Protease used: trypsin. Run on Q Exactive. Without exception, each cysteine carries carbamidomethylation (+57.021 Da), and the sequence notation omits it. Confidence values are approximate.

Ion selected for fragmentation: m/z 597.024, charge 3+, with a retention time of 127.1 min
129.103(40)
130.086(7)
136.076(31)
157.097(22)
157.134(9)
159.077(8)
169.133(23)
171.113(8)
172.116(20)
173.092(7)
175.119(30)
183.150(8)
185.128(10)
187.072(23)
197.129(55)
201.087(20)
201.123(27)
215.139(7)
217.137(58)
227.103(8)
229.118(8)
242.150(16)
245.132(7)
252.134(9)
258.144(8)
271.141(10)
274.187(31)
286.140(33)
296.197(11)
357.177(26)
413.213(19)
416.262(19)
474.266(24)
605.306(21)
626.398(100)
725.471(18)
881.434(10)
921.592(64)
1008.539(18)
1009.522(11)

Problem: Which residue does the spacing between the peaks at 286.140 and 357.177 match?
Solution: Difference 71.037, in line with alanine (A) (residue mass 71.037).

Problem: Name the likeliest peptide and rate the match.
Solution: GEVAILDGIPVVPILQR 0.99

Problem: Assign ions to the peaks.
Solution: 159.08 [a2], 175.12 [y1], 187.07 [b2], 258.14 [a3], 286.14 [b3], 296.20 [int. PVV], 357.18 [b4], 416.26 [y3], 626.40 [y5], 725.47 [y6], 921.59 [y8]

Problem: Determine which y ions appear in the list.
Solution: y1, y3, y5, y6 and y8.

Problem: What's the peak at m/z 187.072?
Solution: What appears at m/z 187.072 is b2, namely the first 2 residues (GE), charge 1+.